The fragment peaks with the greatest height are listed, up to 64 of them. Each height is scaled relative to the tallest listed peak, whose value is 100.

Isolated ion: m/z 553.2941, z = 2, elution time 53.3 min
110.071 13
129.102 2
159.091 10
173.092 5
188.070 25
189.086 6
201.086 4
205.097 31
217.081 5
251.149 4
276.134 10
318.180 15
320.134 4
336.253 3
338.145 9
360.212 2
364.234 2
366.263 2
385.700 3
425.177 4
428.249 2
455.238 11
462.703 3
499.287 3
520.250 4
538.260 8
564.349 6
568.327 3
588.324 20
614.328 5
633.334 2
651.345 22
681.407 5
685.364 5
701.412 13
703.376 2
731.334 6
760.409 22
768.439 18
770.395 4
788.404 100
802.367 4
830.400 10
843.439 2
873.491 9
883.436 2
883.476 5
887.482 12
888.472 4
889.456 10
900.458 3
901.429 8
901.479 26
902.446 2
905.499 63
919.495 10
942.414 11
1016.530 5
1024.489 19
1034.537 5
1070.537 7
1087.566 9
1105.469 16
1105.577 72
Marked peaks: 205.097 y1, 318.180 y2, 455.238 y3, 568.327 y4, 768.439 y6, 905.499 y7, 201.086 b2, 338.145 b3, 538.260 b5, 651.345 b6, 788.404 b7, 901.479 b8, 887.482 y7-H2O, 320.134 b3-H2O, 520.250 b5-H2O, 633.334 b6-H2O, 770.395 b7-H2O, 385.700 b7-H2O^2+, 883.476 b8-H2O, 173.092 a2, 760.409 a7, 873.491 a8, 1105.577 parent, 251.149 int(HL), 364.234 int(LHI), 110.071 Imm-H, 159.091 Imm-W
Proposed sequence: EAHLSLHIW
Estimated probability: 65%
Not ruled out: EALHSLHIW (10%); something unlisted (25%)
Two adjacent residues could be the other way round.

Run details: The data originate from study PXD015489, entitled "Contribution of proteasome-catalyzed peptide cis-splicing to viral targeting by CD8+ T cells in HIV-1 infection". Species of origin: Homo sapiens. The sample: strain: C8166; material: T cell line cells; treatment: HIV-1 IIIB infection; extract: HLA class I-bound peptides (W6/32 immunoprecipitation). The workflow contained no protease digestion step. The experiment used Orbitrap Fusion Lumos as its mass spectrometer.